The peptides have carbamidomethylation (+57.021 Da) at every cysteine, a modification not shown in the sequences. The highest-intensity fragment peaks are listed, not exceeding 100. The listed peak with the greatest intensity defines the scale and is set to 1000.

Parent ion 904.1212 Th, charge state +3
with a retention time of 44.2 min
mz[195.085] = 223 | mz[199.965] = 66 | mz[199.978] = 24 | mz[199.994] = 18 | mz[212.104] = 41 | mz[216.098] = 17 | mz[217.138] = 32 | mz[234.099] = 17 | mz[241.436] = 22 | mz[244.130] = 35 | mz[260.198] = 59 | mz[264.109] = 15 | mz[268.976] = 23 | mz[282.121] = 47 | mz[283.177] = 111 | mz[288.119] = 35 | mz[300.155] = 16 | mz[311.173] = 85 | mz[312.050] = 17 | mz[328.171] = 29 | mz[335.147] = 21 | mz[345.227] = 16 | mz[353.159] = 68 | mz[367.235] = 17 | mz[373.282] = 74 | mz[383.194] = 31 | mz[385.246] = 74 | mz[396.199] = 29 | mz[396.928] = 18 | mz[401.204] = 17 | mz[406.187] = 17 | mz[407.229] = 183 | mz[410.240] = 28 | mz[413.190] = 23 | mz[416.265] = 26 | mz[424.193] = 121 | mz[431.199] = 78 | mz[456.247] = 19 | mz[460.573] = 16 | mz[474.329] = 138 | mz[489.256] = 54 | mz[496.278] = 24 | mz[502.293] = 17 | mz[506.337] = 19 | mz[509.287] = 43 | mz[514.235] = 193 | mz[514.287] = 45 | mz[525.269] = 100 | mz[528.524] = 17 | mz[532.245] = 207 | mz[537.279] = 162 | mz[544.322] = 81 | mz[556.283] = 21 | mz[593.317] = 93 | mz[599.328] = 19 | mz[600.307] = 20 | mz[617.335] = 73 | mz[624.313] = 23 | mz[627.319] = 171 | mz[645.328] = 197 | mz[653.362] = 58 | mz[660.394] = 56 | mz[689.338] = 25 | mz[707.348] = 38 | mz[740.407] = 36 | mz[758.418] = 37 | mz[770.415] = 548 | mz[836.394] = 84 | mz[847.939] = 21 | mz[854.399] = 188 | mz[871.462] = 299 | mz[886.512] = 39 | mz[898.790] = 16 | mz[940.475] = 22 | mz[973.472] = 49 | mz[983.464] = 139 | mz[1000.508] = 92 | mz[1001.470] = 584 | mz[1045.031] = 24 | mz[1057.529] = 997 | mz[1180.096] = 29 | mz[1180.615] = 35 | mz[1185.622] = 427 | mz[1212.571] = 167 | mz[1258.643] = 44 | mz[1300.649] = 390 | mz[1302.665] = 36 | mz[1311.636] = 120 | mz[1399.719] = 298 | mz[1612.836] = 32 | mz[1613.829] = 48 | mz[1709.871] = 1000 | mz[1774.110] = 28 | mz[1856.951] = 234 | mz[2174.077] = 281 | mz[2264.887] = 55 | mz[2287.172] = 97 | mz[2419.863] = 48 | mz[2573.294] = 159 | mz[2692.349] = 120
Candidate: HGSAALSTEFPGGVVDKGETPEQAGLR [very high]
Mods: none
Elemental formula: C116H184N34O41
Calculated monoisotopic mass: 2709.3358 Da
Mass error: +2.2 ppm
Bonds covered: 21 of 26
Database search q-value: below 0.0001
Source protein: Hydrolase, NUDIX family (FUT82_12625, A0A0B7GRM3)
Location: 72-98
Peaks accounted for: {"195.085": "b2", "212.104": "internal-PGG", "216.098": "internal-GSA", "244.130": "internal-DK", "264.109": "b3-H2O", "282.121": "b3", "288.119": "internal-GET", "311.173": "internal-PGGV", "335.147": "b4-H2O", "345.227": "y3", "353.159": "b4", "396.199": "a5", "406.187": "b5-H2O", "410.240": "internal-PGGVV", "416.265": "y4", "424.193": "b5", "509.287": "a6", "525.269": "internal-PGGVVD", "537.279": "b6", "544.322": "y5", "593.317": "y11 2+", "624.313": "b7", "707.348": "b8-H2O", "770.415": "y7", "836.394": "b9-H2O", "854.399": "b9", "871.462": "y8", "973.472": "a10", "983.464": "b10-H2O", "1000.508": "y9", "1001.470": "b10", "1057.529": "y10", "1185.622": "y11", "1212.571": "b13", "1258.643": "y25 2+", "1300.649": "y12", "1311.636": "b14", "1399.719": "y13", "1612.836": "y16", "1613.829": "y16 isotope", "1709.871": "y17", "1856.951": "y18", "2174.077": "y21", "2287.172": "y22", "2573.294": "y26"}

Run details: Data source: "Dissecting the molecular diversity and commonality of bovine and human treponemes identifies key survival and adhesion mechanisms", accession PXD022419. Sample details: organism: Treponema phagedenis; material: cell pellet. Proteolysis: trypsin. These spectra were measured on Q Exactive.